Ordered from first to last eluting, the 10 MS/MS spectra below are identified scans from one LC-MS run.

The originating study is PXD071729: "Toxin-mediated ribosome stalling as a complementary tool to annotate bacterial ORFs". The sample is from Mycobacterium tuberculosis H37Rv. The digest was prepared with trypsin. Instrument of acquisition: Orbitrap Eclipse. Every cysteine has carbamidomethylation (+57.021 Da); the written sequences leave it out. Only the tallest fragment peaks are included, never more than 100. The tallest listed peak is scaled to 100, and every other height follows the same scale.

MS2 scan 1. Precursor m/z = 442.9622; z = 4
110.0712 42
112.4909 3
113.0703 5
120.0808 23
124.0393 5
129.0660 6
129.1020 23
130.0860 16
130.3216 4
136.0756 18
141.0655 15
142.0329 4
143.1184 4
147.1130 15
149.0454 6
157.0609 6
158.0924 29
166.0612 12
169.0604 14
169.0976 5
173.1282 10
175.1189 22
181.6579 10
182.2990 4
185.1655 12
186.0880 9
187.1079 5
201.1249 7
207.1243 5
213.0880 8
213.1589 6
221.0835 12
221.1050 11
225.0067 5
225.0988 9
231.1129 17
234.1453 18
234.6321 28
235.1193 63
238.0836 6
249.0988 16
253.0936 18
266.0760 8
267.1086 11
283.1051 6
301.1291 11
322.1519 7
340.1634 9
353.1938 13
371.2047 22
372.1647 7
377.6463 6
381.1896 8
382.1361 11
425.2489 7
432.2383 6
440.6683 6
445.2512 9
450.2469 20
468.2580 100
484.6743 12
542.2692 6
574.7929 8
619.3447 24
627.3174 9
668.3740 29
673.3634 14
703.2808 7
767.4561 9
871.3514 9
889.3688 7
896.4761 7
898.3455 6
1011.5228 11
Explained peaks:
y1 +K: 147.1130
y2 +S: 234.1453
y3 +H: 371.2047
y4 +P: 468.2580
y4^2: 234.6321
y6 +SL: 668.3740
y10^2: 574.7929
b2 +NA: 186.0880
y1-H2O: 129.1020
y1-NH3: 130.0860
y3-H2O: 353.1938
y4-H2O: 450.2469
b2-NH3: 169.0604
b3-NH3: 283.1051
a2: 158.0924
internal VS-H2O: 169.0976
internal SL-CO: 173.1282
internal VS: 187.1079
internal SL: 201.1249
internal PH-CO: 207.1243
internal HS: 225.0988
internal PH: 235.1193
internal HD: 253.0936
internal YH: 301.1291
internal PHS: 322.1519
internal AYH: 372.1647
internal HDE: 382.1361
imm(H): 110.0712
imm(Y): 136.0756
Hits:
1. NANSAYHDEVSLPHSK (prob. 99%)
Explained intensity: 58%
Residues whose order the peaks leave open: N1-A2, N3-Y6, H7-V10, S11-L12

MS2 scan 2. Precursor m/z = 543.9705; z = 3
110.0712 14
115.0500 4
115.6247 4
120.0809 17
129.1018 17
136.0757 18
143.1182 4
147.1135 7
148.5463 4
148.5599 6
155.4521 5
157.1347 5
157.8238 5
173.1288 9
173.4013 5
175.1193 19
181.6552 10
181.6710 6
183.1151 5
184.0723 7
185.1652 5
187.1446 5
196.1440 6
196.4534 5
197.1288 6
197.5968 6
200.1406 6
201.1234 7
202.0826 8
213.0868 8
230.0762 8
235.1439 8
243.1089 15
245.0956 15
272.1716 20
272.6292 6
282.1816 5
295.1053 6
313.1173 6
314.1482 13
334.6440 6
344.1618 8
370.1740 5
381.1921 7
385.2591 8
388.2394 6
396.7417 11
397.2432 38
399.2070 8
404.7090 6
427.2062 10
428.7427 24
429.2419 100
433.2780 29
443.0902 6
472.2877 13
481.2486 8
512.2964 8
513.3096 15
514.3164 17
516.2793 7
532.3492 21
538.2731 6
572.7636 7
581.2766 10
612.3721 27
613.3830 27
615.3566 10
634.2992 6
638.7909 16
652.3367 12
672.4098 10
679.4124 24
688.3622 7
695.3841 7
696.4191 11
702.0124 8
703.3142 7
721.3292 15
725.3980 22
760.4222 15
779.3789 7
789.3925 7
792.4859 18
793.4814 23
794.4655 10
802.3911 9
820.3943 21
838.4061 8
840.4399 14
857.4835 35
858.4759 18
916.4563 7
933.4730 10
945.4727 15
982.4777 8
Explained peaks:
y1 +K: 147.1135
y4 +GTK: 433.2780
y5 +V: 532.3492
y6 +F: 679.4124
y12^2: 615.3566
b8^2: 370.1740
b9 +V: 838.4061
y1-H2O: 129.1018
y7-NH3^2: 388.2394
b2-H2O: 213.0868
b7-H2O: 634.2992
b8-H2O: 721.3292
b9-H2O: 820.3943
b10-H2O: 933.4730
imm(H): 110.0712
imm(F): 120.0809
Hits:
1. ETVAHGGSVLFVGTKK (prob. 90%)
Explained intensity: 19%
Residues whose order the peaks leave open: E1-A4, H5-S8, G13-K15

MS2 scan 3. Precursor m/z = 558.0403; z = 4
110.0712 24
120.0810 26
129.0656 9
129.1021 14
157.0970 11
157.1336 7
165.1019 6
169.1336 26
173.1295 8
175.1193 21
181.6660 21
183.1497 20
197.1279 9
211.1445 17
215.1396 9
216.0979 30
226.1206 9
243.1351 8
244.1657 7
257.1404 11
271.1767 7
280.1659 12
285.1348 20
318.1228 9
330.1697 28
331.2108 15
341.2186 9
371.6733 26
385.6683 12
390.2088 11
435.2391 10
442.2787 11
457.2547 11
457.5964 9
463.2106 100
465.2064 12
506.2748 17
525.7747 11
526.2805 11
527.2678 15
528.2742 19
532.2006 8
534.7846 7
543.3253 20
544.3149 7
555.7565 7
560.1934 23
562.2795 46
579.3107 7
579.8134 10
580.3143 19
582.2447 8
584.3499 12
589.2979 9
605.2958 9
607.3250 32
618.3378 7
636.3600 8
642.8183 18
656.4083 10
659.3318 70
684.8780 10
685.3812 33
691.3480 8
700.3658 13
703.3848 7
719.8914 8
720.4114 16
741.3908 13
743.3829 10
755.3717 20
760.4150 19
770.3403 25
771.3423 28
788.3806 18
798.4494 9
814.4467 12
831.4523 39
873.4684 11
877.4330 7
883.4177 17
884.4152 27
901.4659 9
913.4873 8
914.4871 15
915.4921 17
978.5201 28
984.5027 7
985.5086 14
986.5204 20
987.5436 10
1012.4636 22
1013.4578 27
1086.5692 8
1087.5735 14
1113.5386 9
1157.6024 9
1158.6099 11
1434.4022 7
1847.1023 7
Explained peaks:
y1 +R: 175.1193
y3 +M(+15.99)L: 435.2391
y4 +A: 506.2748
y5 +T: 607.3250
y6 +I: 720.4114
b5: 582.2447
b8 +PVV: 877.4330
b13^2: 642.8183
b14^2 +P: 691.3480
b15^2 +Q: 755.3717
y2-NH3: 271.1767
y4-CH4SO: 442.2787
y5-CH4SO: 543.3253
y6-CH4SO: 656.4083
y6-NH3: 703.3848
y7-NH3: 831.4523
y9-NH3: 985.5086
b12-H2O^2: 605.2958
imm(H): 110.0712
Hits:
1. NCGIHPVVVHGGGPQITAM(+15.99)LR (prob. 90%)
Explained intensity: 19%
Residues whose order the peaks leave open: N1-H5, P6-V8, V9-G13, M19-L20
Likely co-fragmented peptide: FCDHPLLEPVGACR, charge 3, m/z 557.60; its peaks: y4 463.2106, b4 560.1934, y5 562.2795, y6 659.3318, b7 883.4177, b8 1012.4636

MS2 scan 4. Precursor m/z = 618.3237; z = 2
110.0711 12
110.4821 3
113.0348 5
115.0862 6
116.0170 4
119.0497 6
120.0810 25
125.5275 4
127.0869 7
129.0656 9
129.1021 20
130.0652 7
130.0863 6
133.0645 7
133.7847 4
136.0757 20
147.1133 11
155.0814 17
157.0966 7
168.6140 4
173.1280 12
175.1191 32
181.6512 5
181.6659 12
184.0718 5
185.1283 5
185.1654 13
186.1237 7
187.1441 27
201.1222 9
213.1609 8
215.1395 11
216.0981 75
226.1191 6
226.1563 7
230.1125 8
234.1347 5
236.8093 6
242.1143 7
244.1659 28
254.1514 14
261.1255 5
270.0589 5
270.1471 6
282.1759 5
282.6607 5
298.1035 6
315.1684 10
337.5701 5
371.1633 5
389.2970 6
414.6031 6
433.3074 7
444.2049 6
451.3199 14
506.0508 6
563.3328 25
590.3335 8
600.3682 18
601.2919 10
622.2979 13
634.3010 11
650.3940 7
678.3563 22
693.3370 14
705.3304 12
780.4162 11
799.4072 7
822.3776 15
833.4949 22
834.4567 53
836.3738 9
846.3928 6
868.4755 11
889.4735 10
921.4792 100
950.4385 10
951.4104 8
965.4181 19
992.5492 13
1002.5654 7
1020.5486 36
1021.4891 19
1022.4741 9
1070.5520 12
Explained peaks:
y1 +R: 175.1191
y4 +FQL: 563.3328
y5 +D: 678.3563
y8 +SGV: 921.4792
y9 +V: 1020.5486
b2 +TN: 216.0981
b3 +V: 315.1684
imm(F): 120.0810
Hits:
1. TNVSGVDFQLR (prob. 99%)
Explained intensity: 29%
Residues whose order the peaks leave open: T1-N2, S4-V6, F8-L10

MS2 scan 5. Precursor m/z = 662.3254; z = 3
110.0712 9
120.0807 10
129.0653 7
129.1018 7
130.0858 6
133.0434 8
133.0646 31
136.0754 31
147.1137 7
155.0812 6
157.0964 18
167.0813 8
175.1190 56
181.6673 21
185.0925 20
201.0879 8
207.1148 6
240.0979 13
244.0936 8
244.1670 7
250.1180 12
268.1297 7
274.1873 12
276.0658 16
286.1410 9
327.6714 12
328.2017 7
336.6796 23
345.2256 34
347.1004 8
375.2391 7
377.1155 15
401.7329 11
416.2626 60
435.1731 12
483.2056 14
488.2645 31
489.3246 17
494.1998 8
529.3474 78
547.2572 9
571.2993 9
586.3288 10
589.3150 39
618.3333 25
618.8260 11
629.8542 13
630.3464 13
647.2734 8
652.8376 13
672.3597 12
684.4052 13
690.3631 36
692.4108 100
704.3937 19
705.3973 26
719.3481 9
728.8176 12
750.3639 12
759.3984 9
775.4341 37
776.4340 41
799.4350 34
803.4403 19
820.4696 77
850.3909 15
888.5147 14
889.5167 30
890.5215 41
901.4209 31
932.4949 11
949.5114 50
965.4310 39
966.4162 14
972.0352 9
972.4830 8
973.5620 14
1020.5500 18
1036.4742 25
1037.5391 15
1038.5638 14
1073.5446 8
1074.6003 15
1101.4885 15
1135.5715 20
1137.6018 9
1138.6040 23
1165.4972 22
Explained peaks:
y1 +R: 175.1190
y2 +V: 274.1873
y3 +A: 345.2256
y4 +A: 416.2626
y5 +L: 529.3474
y6 +Y: 692.4108
y7 +Q: 820.4696
y8 +E: 949.5114
y9 +A: 1020.5500
y10 +D: 1135.5715
b4: 488.2645
b5 +T: 589.3150
b6 +T: 690.3631
b7 +C: 850.3909
b8 +D: 965.4310
b8^2: 483.2056
b10 +AE: 1165.4972
b11^2 +Q: 647.2734
b12^2 +Y: 728.8176
y3-NH3: 328.2017
y7-NH3: 803.4403
y8-NH3: 932.4949
b5-H2O: 571.2993
b6-H2O: 672.3597
b6-H2O^2: 336.6796
b8-CH4SO: 901.4209
internal AE: 201.0879
internal CD: 276.0658
internal CDA: 347.1004
internal TCD: 377.1155
imm(C(cam)): 133.0434
imm(Y): 136.0754
Hits:
1. RM(+15.99)IATTCDAEQYLAAVR (prob. 99%)
Explained intensity: 53%
Residues whose order the peaks leave open: R1-A4

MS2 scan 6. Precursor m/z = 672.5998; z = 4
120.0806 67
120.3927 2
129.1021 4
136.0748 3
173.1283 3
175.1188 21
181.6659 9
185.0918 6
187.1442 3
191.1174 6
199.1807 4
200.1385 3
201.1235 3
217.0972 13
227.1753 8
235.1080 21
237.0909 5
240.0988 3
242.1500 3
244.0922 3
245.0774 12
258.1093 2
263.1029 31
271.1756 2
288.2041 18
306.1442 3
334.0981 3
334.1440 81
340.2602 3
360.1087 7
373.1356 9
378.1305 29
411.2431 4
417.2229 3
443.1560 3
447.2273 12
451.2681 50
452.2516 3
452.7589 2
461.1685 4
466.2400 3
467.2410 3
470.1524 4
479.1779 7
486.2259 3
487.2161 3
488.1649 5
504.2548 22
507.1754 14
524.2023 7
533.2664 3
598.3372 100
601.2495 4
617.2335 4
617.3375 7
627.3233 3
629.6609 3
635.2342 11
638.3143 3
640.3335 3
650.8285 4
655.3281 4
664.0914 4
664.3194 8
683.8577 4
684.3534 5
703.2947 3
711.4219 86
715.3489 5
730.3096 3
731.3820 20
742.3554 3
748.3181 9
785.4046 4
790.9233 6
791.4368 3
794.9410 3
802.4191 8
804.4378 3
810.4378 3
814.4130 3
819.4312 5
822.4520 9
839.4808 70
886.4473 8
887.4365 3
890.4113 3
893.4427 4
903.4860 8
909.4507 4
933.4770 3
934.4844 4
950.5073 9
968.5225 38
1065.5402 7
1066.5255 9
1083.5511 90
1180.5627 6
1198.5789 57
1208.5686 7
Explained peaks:
y1 +R: 175.1188
y3 +NQ: 417.2229
y4 +S: 504.2548
y5 +L: 617.3375
y6 +N: 731.3820
y7 +A: 802.4191
b5: 466.2400
b10: 909.4507
b13^2 +KLE: 640.3335
b14^2 +S: 683.8577
b16^2 +IT: 790.9233
b17^2 +G: 819.4312
y7-NH3: 785.4046
y8-NH3: 886.4473
b17-H2O^2: 810.4378
b19-H2O^2: 934.4844
b22-H2O^2: 1083.5511
a3: 200.1385
internal TGF: 306.1442
imm(F): 120.0806
b14^2 iso1: 684.3534
Hits:
1. GLGHTGGTLDKLESITGFTANLSNQR (prob. 90%)
Explained intensity: 24%
Residues whose order the peaks leave open: G1-T5, G6-D10, K11-E13, I15-T16, F18-T19, N24-Q25

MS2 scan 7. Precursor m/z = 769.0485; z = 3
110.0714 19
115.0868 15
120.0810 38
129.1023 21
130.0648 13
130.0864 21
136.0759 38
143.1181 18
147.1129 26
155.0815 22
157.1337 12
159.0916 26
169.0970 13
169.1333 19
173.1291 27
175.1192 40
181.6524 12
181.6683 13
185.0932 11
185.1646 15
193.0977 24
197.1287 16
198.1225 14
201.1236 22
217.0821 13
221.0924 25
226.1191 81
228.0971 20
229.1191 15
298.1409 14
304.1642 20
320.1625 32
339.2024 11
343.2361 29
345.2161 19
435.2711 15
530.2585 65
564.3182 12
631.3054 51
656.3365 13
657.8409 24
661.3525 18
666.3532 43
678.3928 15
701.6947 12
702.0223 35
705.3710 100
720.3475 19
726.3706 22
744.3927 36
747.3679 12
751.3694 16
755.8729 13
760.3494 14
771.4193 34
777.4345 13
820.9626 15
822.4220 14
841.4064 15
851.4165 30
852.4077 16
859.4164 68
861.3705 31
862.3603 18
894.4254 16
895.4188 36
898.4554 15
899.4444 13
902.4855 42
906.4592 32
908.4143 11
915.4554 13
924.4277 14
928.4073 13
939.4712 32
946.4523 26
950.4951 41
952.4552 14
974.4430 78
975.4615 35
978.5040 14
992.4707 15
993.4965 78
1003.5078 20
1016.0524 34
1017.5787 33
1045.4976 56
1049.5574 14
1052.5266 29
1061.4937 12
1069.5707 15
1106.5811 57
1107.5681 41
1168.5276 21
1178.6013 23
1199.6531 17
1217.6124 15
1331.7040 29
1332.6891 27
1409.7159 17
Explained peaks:
y1 +R: 175.1192
y3 +FL: 435.2711
y4 +E: 564.3182
y6 +NV: 777.4345
y7 +E: 906.4592
y8 +S: 993.4965
y9 +L: 1106.5811
y11 +PQ: 1331.7040
y11^2: 666.3532
b7: 861.3705
b8 +I: 974.4430
y10-NH3: 1217.6124
y11-NH3^2: 657.8409
a8: 946.4523
internal IPQ: 339.2024
imm(H): 110.0714
imm(F): 120.0810
imm(Y): 136.0759
Hits:
1. EHVQM(+15.99)YGIPQLSENVEFLR (prob. 98%)
Explained intensity: 23%
Residues whose order the peaks leave open: E1-G7, P9-Q10, N14-V15, F17-L18

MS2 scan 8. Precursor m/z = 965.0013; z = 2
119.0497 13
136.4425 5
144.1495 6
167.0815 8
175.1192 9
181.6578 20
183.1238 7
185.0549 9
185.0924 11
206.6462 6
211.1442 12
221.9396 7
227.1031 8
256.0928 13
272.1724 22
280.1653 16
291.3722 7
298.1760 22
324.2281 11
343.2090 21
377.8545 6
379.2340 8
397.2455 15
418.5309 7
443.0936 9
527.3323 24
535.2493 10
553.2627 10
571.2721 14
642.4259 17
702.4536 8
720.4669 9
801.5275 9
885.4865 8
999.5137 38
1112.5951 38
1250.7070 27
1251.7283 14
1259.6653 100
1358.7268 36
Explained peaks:
y1 +R: 175.1192
y2 +P: 272.1724
y3 +A: 343.2090
y5 +AL: 527.3323
y9: 999.5137
y10 +L: 1112.5951
y11 +F: 1259.6653
y12 +V: 1358.7268
b6: 571.2721
b2-H2O: 185.0549
b3-H2O: 256.0928
b6-H2O: 553.2627
internal PS-H2O: 167.0815
internal PS: 185.0924
internal PSL-H2O: 280.1653
internal PSL: 298.1760
internal PSLV: 397.2455
Hits:
1. DSAPSLVFLDELDALAPR (prob. 90%)
Explained intensity: 63%
Residues whose order the peaks leave open: D1-L6, D10-D13, A14-L15

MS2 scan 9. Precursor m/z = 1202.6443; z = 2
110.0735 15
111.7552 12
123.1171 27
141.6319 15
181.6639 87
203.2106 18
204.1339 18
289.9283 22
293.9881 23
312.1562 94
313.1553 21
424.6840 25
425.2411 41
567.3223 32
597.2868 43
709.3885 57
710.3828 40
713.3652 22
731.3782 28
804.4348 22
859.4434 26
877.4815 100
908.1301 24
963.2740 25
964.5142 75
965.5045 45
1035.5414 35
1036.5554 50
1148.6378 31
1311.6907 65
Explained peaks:
y2 +GK: 204.1339
y7: 709.3885
y9 +PA: 877.4815
y10 +S: 964.5142
y11 +A: 1035.5414
y12 +L: 1148.6378
y13 +Y: 1311.6907
b6: 597.2868
b7 +I: 710.3828
internal DPV: 312.1562
internal PVDI: 425.2411
Hits:
1. LGDPVDIAAAAVYLASPAGSFLTGK (prob. 90%)
Explained intensity: 53%
Residues whose order the peaks leave open: L1-D6, A8-V12, P17-A18, G19-T23, G24-K25

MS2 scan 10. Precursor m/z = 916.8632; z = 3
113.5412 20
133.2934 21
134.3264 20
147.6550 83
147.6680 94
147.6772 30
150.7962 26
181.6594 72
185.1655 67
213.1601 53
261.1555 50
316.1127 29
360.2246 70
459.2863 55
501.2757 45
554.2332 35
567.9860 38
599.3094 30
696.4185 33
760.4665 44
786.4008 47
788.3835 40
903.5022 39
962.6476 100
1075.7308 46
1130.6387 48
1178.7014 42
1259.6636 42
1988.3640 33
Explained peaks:
y2 +NK: 261.1555
y3 +V: 360.2246
y4 +V: 459.2863
y7 +STL: 760.4665
y11: 1130.6387
y12 +E: 1259.6636
b2 +VI: 213.1601
b10: 962.6476
b11 +I: 1075.7308
a2: 185.1655
internal AED: 316.1127
Hits:
1. VIGAGKPLLIIAEDVEGEALSTLVVNK (prob. 90%)
Explained intensity: 45%
Residues whose order the peaks leave open: V1-I2, G3-I10, A12-V15, G17-L20, S21-L23, N26-K27